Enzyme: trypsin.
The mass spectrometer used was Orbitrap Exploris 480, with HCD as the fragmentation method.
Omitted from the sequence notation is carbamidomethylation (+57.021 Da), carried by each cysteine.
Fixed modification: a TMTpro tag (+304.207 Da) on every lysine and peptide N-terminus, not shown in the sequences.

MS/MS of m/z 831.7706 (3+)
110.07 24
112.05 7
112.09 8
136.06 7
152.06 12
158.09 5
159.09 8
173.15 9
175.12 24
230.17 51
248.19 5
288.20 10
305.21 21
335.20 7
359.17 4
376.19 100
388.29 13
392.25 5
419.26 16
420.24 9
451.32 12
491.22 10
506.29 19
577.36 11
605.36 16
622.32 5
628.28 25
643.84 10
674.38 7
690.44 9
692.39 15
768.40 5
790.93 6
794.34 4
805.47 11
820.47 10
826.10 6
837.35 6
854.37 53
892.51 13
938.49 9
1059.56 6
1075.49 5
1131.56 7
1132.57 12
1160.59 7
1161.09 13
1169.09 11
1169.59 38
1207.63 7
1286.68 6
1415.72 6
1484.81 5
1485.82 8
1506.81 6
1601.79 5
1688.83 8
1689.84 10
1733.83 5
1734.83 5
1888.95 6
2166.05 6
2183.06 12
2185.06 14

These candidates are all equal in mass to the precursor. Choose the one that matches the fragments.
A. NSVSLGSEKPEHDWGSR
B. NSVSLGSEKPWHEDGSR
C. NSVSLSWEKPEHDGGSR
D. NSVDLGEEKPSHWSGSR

C, namely NSVSLSWEKPEHDGGSR. Per candidate, the matched b and y ions number 9 for A, 9 for B, 20 for C and 6 for D.

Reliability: 99%
Peaks accounted for:
  376.19 y4+
  854.37 y8+
  628.28 y6+
  175.12 y1+
  110.07 imm(H)
  305.21 tag ion
  506.29 b2+
  605.36 b3+
  419.26 b1+
  692.39 b4+
  892.51 b6+
  805.47 b5+
  577.36 a3+
  491.22 y5+
  820.47 b9++
  643.84 y9++
  1689.84 y12+ isotope
  112.09 imm(R-NH3)
  1688.83 y12+
  159.09 imm(W)
  1207.63 b8+
  674.38 b4-H2O+
  1888.95 y14+
  1286.68 y9+
  1415.72 y10+
  1059.56 b13++
  826.10 prec-NH3+++
  837.35 y8-NH3+
  1601.79 y11+
  158.09 y1-NH3+
  359.17 y4-NH3+